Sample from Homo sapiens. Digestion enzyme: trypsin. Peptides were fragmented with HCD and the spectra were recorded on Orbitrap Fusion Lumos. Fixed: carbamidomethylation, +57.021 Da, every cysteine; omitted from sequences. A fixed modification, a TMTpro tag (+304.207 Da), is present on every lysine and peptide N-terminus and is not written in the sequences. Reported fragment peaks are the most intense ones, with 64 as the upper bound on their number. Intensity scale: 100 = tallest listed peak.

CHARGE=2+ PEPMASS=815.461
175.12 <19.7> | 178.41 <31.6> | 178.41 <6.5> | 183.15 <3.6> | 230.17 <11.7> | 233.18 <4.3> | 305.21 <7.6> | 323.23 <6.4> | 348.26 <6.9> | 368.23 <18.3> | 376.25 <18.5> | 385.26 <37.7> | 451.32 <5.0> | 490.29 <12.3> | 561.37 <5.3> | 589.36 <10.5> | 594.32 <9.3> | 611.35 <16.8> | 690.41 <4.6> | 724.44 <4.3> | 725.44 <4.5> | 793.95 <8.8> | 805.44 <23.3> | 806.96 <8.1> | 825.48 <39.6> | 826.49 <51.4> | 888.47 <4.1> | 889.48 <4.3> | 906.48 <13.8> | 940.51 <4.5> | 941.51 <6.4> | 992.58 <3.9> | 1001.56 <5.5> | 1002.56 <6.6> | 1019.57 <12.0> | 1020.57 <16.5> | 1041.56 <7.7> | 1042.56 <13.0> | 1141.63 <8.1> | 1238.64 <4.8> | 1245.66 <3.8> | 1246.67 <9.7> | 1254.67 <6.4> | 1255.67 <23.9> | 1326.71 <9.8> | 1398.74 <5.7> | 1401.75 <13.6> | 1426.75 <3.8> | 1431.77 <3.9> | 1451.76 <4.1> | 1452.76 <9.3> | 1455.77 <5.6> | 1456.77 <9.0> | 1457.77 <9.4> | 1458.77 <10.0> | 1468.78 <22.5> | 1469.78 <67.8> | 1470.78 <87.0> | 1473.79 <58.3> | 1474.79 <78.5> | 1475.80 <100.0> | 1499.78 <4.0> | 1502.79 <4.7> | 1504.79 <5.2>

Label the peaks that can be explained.
- 175.12: y1
- 385.26: y3
- 611.35: y5
- 724.44: y6
- 825.48: y7
- 940.51: y8
- 1041.56: y9
- 1254.67: y11
- 376.25: b1
- 490.29: b2
- 589.36: b3
- 690.41: b4
- 805.44: b5
- 906.48: b6
- 1019.57: b7
- 1245.66: b9
- 368.23: y3-NH3
- 594.32: y5-NH3
- 888.47: b6-H2O
- 1001.56: b7-H2O
- 348.26: a1
- 561.37: a3
- 305.21: tag ion
- 889.48: b6-H2O M+1
- 1002.56: b7-H2O M+1

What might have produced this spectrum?
ANVTDTIPEPLR (prob. 0.99)

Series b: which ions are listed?
b1, b2, b3, b4, b5, b6, b7 and b9.

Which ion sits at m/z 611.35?
Identity of m/z 611.35: y5 - the last 5 residues (PEPLR), charge 1+.

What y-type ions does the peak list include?
y1, y3, y5, y6, y7, y8, y9 and y11.